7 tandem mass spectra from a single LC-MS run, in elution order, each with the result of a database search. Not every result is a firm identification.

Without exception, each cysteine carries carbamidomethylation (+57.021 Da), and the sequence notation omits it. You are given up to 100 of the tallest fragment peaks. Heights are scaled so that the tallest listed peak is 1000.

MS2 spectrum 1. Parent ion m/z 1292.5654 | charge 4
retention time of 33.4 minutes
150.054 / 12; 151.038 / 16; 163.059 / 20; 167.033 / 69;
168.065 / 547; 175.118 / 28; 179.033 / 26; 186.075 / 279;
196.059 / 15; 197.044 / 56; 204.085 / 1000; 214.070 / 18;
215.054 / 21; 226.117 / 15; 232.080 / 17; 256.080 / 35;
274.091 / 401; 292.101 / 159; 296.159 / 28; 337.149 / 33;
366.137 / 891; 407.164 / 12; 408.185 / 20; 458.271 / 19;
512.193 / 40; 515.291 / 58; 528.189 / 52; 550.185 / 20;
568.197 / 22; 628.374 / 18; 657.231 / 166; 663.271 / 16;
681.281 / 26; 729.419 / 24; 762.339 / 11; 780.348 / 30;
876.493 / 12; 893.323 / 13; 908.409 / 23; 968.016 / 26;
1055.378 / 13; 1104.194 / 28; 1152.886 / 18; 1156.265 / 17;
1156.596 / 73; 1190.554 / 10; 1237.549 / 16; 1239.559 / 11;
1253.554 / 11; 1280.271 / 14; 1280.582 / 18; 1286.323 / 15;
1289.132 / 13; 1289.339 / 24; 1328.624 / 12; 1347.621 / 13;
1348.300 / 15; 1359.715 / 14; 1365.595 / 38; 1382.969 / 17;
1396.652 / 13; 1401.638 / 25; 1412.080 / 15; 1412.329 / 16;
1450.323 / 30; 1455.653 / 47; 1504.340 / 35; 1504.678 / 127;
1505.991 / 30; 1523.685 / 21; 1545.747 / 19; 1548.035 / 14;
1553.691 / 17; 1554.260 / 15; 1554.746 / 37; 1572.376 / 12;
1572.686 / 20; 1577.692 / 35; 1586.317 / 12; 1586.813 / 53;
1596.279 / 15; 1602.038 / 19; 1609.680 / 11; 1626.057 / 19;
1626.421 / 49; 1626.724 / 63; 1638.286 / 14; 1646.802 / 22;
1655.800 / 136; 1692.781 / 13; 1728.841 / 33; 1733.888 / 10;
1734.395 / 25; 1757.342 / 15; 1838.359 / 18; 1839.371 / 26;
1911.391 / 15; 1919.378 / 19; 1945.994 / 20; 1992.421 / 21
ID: EGEHDLVQGSGQQPQAGLSQAN[Glycan:HexNAc4Hex5Fuc1NeuAc1]FTLGPVSR
ID confidence: 0.90
Fragment matches:
  168.065 HexNAc-2H2O
  175.118 y1
  186.075 HexNAc-H2O
  204.085 HexNAc
  226.117 internal-QP
  274.091 NeuAc-H2O
  292.101 NeuAc
  366.137 HexHexNAc
  458.271 y4
  512.193 HexHexNAcFuc
  515.291 y5
  528.189 Hex2HexNAc
  550.185 b5-18
  568.197 b5
  628.374 y6
  657.231 HexHexNAcNeuAc
  663.271 b6-18
  681.281 b6
  729.419 y7
  762.339 b7-18
  780.348 b7
  876.493 y8
  908.409 b8
  1104.194 Y1^3
  1152.886 Y1+Fuc^3
  1237.549 b12
  1365.595 b13
  1554.260 Y0^2
  1572.686 b15-18
  1655.800 Y1^2
  1757.342 Y2^2
  1838.359 Y3^2
  1919.378 Y4^2

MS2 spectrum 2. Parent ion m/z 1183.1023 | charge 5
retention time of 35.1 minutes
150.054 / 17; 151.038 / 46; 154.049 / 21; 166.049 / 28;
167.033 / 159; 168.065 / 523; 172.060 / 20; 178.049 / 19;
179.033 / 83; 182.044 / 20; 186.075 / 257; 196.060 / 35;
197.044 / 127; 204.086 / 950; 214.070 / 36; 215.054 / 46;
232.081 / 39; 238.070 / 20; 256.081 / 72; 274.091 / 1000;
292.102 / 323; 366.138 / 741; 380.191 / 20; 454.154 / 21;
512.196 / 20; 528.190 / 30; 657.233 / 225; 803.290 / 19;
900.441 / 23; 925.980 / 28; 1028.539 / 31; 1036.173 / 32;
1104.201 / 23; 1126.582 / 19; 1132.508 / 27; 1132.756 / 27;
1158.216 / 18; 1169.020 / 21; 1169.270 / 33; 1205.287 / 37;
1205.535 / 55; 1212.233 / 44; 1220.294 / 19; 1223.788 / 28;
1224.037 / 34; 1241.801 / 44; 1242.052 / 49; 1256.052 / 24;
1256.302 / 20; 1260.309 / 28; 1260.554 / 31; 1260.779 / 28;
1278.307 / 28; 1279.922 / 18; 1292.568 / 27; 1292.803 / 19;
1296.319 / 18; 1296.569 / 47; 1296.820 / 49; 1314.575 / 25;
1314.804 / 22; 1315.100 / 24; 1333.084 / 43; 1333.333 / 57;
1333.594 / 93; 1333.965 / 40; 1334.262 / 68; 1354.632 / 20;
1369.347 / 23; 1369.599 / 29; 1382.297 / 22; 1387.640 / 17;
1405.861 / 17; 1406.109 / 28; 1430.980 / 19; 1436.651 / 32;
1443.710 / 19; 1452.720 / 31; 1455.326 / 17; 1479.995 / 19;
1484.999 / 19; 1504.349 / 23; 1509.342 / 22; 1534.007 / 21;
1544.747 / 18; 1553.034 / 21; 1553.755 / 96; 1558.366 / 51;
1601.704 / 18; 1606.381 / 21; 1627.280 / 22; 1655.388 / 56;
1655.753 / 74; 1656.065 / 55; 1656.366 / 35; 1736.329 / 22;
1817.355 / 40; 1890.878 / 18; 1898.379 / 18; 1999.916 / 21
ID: none found

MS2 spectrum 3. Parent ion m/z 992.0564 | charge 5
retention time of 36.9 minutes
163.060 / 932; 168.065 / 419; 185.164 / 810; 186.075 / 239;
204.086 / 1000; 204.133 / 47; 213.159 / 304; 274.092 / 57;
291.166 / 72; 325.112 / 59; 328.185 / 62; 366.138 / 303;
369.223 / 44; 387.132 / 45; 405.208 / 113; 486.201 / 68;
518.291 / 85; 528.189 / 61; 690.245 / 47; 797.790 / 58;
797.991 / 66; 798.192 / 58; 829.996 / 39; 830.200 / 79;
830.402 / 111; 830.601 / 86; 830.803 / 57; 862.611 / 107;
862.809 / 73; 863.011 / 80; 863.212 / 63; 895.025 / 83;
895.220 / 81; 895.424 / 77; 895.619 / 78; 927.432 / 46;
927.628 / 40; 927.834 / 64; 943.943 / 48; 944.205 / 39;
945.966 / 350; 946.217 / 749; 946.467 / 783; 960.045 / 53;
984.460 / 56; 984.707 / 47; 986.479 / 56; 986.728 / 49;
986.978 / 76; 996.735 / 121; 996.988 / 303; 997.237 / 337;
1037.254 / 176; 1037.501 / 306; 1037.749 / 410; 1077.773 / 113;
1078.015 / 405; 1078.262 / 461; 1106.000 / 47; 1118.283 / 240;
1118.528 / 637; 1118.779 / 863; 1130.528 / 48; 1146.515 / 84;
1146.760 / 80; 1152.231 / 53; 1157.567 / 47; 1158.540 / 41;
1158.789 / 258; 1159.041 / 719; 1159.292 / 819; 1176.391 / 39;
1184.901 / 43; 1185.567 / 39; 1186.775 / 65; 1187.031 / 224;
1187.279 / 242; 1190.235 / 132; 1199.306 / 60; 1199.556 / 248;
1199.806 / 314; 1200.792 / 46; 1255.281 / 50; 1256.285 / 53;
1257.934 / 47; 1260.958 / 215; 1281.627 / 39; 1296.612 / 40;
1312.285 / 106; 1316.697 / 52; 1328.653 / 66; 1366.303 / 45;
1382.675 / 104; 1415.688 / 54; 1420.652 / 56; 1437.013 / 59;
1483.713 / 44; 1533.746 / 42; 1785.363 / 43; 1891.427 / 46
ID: VIDGMTVVHSIELQATDGHDRPLTN[Glycan:HexNAc2Hex6]CSIINSGK
ID confidence: 0.90
Fragment matches:
  168.065 HexNAc-2H2O
  185.164 a2
  186.075 HexNAc-H2O
  204.086 HexNAc
  204.133 y2
  213.159 b2
  291.166 y3
  328.185 b3
  366.138 HexHexNAc
  405.208 y4
  518.291 y5
  528.189 Hex2HexNAc
  829.996 Y3^5
  830.200 Y3^5+i
  830.402 Y3^5+2i
  830.601 Y3^5+3i
  945.966 Y1^4
  946.217 Y1^4+i
  946.467 Y1^4+2i
  984.460 y18-17^2
  996.735 Y2^4
  996.988 Y2^4+i
  997.237 Y2^4+2i
  1037.254 Y3^4
  1037.501 Y3^4+i
  1037.749 Y3^4+2i
  1118.283 Y5^4
  1118.528 Y5^4+i
  1118.779 Y5^4+2i
  1260.958 Y1^3
  1328.653 Y2^3

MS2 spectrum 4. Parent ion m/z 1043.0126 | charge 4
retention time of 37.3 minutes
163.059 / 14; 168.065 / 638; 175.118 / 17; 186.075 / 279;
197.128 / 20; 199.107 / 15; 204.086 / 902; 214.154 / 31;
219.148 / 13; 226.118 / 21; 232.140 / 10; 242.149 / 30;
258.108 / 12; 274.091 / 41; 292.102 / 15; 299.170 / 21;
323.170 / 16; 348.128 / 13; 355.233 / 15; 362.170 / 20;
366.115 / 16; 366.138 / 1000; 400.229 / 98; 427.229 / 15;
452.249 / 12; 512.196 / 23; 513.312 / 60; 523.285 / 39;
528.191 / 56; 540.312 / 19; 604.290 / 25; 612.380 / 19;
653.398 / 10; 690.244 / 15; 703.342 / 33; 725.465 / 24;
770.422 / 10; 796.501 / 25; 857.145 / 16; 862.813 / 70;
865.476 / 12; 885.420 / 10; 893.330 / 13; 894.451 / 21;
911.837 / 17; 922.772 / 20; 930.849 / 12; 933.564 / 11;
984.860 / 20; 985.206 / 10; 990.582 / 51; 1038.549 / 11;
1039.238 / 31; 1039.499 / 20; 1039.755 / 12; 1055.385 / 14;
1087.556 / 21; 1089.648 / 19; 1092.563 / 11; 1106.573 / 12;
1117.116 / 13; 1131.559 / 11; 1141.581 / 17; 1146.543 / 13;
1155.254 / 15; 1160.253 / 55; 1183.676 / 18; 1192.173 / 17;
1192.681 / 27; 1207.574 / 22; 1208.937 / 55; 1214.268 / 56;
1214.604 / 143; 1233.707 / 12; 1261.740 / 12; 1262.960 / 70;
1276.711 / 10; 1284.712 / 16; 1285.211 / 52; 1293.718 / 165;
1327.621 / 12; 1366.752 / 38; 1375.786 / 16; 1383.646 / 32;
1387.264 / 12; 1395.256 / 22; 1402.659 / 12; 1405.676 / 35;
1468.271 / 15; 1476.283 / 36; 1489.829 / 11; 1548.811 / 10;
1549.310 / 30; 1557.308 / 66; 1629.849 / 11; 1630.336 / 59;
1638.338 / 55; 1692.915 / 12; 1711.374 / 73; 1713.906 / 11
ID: QLINALQINNTAVGHALVLPAGR carrying about 1785 Da of N-glycan of unsettled composition, taking the precursor as the M+1 isotope peak
ID confidence: 0.90
Fragment matches:
  168.065 HexNAc-2H2O
  175.118 y1
  186.075 HexNAc-H2O
  204.086 HexNAc
  214.154 a2
  226.118 internal-PAG
  232.140 y2
  242.149 b2
  299.170 internal-INA
  355.233 b3
  366.138 HexHexNAc
  400.229 y4
  427.229 internal-NALQ
  452.249 b4-17
  513.312 y5
  523.285 b5-17
  528.191 Hex2HexNAc
  540.312 b5
  612.380 y6
  653.398 b6
  725.465 y7
  796.501 y8
  862.813 Y1^3
  933.564 y9
  990.582 y10
  1038.549 Y4^3
  1089.648 y11
  1092.563 Y5^3
  1192.173 Y0^2
  1192.681 Y0^2+i
  1261.740 y13
  1293.718 Y1^2
  1375.786 y14
  1395.256 Y2^2
  1476.283 Y3^2
  1489.829 y15
  1557.308 Y4^2
  1638.338 Y5^2

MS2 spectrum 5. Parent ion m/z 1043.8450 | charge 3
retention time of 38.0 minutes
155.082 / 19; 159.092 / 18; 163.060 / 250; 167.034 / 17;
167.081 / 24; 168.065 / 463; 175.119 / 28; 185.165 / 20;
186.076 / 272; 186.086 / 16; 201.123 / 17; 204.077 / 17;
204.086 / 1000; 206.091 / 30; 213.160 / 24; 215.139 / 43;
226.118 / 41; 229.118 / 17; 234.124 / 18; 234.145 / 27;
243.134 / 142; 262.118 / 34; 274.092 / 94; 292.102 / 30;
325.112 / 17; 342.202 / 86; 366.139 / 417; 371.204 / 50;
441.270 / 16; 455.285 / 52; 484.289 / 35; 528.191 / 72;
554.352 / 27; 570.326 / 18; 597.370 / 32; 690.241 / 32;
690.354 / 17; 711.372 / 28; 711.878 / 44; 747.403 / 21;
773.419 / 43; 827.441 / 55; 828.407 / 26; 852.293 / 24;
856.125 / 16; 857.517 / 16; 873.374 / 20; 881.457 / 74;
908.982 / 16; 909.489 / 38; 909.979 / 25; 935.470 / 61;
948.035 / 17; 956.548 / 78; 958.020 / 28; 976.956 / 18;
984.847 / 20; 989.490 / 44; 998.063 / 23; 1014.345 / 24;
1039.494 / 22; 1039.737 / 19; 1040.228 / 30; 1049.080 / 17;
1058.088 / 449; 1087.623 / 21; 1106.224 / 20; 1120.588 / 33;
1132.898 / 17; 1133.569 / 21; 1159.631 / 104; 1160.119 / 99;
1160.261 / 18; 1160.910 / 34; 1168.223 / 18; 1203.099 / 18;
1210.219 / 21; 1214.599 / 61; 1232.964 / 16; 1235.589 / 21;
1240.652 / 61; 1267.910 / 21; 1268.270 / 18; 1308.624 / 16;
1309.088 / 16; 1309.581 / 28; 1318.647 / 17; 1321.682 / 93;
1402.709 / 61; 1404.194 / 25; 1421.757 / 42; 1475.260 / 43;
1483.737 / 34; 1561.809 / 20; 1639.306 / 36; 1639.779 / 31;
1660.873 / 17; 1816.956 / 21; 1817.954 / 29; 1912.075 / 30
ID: IEVLVSNATQFIILHSK carrying about 1216 Da of N-glycan of unsettled composition, taking the precursor as the M+1 isotope peak
ID confidence: 0.90
Fragment matches:
  168.065 HexNAc-2H2O
  185.165 internal-VL-28
  186.076 HexNAc-H2O
  186.086 internal-NA
  201.123 internal-EV-28
  204.086 HexNAc
  213.160 internal-VL
  215.139 a2
  229.118 internal-EV
  234.145 y2
  243.134 b2
  342.202 b3
  366.139 HexHexNAc
  371.204 y3
  441.270 internal-EVLV
  455.285 b4
  484.289 y4
  528.191 Hex2HexNAc
  554.352 b5
  570.326 y10-18^2
  597.370 y5
  773.419 Y2^3
  827.441 Y3^3
  857.517 y7
  881.457 Y4^3
  909.489 b9-18
  935.470 Y5^3
  956.548 Y0^2
  1058.088 Y1^2
  1159.631 Y2^2
  1240.652 Y3^2
  1321.682 Y4^2
  1402.709 Y5^2
  1912.075 Y0

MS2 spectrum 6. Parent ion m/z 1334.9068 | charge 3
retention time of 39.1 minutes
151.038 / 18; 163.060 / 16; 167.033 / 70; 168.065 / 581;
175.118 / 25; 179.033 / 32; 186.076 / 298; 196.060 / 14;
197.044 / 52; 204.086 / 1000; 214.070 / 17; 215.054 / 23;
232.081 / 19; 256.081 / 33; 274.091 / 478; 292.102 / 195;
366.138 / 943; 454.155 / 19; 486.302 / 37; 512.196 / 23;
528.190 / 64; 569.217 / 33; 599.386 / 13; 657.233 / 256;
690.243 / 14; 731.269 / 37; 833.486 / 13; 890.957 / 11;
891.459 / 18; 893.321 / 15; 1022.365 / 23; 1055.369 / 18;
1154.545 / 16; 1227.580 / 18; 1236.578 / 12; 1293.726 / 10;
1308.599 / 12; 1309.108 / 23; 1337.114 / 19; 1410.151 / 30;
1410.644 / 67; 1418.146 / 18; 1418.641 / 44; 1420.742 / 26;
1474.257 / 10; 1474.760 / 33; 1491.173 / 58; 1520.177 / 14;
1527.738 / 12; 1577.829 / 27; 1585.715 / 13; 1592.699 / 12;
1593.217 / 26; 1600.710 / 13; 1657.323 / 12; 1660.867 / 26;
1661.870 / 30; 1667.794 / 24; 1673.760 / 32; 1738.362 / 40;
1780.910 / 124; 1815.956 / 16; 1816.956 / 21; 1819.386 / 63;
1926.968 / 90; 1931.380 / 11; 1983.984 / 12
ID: MIEN[Glycan:HexNAc5Hex6Fuc1NeuAc1]GSLSFLPTLR
ID confidence: 0.90
Fragment matches:
  168.065 HexNAc-2H2O
  175.118 y1
  186.076 HexNAc-H2O
  204.086 HexNAc
  274.091 NeuAc-H2O
  292.102 NeuAc
  366.138 HexHexNAc
  486.302 y4
  512.196 HexHexNAcFuc
  528.190 Hex2HexNAc
  599.386 y5
  657.233 HexHexNAcNeuAc
  833.486 y7
  890.957 Y1^2
  891.459 Y1^2+i
  1154.545 Y4^2
  1577.829 Y0
  1780.910 Y1
  1926.968 Y1+Fuc
  1983.984 Y2

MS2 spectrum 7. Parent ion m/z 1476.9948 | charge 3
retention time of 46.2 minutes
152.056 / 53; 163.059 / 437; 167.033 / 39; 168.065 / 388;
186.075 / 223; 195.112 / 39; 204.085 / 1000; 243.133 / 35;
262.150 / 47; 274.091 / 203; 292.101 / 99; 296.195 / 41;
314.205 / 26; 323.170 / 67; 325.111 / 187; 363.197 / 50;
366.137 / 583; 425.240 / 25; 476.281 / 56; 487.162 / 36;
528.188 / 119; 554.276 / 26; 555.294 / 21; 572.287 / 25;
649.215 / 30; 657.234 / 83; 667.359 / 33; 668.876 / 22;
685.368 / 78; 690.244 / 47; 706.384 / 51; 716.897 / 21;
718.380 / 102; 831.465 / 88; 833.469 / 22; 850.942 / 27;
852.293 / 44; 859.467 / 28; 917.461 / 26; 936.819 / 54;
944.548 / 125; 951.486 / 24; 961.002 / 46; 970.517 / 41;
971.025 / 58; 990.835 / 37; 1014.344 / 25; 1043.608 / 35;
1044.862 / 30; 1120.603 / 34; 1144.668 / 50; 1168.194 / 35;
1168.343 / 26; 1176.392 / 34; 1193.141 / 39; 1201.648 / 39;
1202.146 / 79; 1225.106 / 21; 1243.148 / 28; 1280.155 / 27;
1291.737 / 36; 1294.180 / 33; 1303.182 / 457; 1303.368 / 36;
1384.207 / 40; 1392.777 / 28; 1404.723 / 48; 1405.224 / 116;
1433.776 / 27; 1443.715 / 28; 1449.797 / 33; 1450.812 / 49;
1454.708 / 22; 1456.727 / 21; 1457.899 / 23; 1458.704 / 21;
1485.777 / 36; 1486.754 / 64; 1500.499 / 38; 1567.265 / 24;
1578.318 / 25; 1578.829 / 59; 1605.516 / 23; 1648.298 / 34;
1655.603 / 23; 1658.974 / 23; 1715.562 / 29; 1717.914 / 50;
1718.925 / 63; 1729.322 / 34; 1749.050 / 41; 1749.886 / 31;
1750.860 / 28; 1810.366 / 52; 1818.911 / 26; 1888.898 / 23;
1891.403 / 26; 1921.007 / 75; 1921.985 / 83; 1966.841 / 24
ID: LSLLEEPGNGTFTVILNQLTSR plus an N-glycan near 2027 Da; its composition is open
ID confidence: 0.90
Fragment matches:
  168.065 HexNAc-2H2O
  186.075 HexNAc-H2O
  204.085 HexNAc
  243.133 internal-LE
  262.150 y2
  296.195 b3-18
  314.205 b3
  363.197 y3
  366.137 HexHexNAc
  476.281 y4
  528.188 Hex2HexNAc
  667.359 b6-18
  685.368 b6
  716.897 y13-17^2
  718.380 y6
  831.465 y7
  850.942 y16-17^2
  859.467 y16^2
  936.819 Y2^3
  944.548 y8
  990.835 Y3^3
  1043.608 y9
  1044.862 Y4^3
  1144.668 y10
  1201.648 Y0^2
  1202.146 Y0^2+i
  1291.737 y11
  1303.182 Y1^2
  1392.777 y12
  1404.723 Y2^2
  1405.224 Y2^2+i
  1449.797 y13
  1450.812 y13+i
  1717.914 y16
  1718.925 y16+i

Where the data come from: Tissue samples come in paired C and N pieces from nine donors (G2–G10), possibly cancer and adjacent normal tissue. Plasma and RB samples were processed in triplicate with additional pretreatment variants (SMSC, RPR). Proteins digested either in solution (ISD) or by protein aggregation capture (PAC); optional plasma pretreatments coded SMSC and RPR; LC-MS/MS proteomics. Protein cleavage by trypsin. These are HCD spectra.